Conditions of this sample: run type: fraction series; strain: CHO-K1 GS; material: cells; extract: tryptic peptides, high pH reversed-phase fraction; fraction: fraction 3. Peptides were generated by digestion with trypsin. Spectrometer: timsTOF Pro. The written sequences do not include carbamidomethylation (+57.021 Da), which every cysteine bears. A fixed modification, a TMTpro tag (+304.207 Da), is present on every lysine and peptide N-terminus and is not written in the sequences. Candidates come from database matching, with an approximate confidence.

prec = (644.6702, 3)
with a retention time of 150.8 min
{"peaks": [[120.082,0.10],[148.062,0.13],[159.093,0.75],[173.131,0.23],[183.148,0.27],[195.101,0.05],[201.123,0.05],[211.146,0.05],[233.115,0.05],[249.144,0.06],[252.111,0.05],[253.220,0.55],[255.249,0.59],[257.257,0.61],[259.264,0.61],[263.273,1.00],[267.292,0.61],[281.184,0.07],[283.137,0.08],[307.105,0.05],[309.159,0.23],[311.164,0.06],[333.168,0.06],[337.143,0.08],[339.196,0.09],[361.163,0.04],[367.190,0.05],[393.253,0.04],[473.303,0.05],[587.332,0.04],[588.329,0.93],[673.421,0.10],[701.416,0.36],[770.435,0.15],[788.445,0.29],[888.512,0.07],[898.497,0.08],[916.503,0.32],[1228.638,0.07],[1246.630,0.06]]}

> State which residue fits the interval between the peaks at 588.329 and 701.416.
The match is leucine or isoleucine (L/I): gap 113.087, residue mass 113.084.

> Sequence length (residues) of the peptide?
The peptide is 15 residues long.

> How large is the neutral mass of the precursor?
Computed: 1930.989 Da. Method: (m/z − 1.00728) × 3.

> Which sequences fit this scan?
PADISQWSGPLSLQE
Assignment confidence: very high

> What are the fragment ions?
- 148.062: y1
- 473.303: b2
- 588.329: b3
- 701.416: b4
- 788.445: b5
- 916.503: b6
- 1246.630: b9
- 770.435: b5-18
- 898.497: b6-18
- 673.421: a4
- 888.512: a6
- 159.093: Imm-W

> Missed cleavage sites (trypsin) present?
No site was missed.

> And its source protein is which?
Phosphatidylethanolamine-binding protein 1 (Pebp1, A0A8C2MPJ6), residues 2 to 16.